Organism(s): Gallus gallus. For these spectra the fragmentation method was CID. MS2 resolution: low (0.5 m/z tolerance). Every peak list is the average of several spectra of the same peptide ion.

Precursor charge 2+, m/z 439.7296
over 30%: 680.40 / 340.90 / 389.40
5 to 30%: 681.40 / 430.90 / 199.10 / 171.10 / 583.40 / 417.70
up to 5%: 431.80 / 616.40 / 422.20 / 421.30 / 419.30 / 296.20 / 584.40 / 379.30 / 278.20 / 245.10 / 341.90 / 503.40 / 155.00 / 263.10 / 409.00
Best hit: TPPFGGFR
Confidence: very high, 99%
Calculated mass: 877.4446 Da
Stretches of unproven order: F4-R8
Peak annotations:
m/z 171.10: a2
m/z 199.10: b2
m/z 278.20: b3-H2O
m/z 296.20: b3
m/z 340.90: y6^2
m/z 389.40: y7^2
m/z 419.30: y4-NH3
m/z 430.90: p-H2O^2
m/z 583.40: y5
m/z 584.40: y5 M+1
m/z 680.40: y6
m/z 681.40: y6 M+1